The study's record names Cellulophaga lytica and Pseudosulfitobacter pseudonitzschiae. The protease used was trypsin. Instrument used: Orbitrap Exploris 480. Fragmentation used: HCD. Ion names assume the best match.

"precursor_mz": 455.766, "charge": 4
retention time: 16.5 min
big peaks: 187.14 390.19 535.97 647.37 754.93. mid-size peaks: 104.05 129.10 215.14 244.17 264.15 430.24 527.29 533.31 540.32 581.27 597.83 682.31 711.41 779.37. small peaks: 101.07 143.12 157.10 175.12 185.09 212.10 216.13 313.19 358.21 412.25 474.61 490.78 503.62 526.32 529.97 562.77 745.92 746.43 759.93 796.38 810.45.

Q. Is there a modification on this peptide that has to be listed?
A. No modifications to list.

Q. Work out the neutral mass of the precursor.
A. Neutral mass = 4 × (m/z − 1.00728) = 1819.035 Da.

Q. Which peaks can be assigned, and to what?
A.
m/z 175.12: y1
m/z 430.24: y4
m/z 527.29: y5
m/z 264.15: y5++
m/z 810.45: y8
m/z 533.31: y10++
m/z 711.41: y13++
m/z 474.61: y13+++
m/z 754.93: y14++
m/z 503.62: y14+++
m/z 535.97: y15+++
m/z 215.14: b2
m/z 745.92: y14-H2O++
m/z 187.14: a2
m/z 157.10: int. PS-CO
m/z 185.09: int. PS
m/z 216.13: int. SK
m/z 313.19: int. PSK
m/z 412.25: int. PSKV
m/z 746.43: y14-H2O++ isotope

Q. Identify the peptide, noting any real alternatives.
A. TLPSKVEVRPSVPPSAR
Probability correct: 0.99

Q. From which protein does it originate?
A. 3-oxoacyl-(Acyl-carrier-protein) reductase (Celly_0716, F0RBT3, Cellulophaga lytica), residues 220 to 236.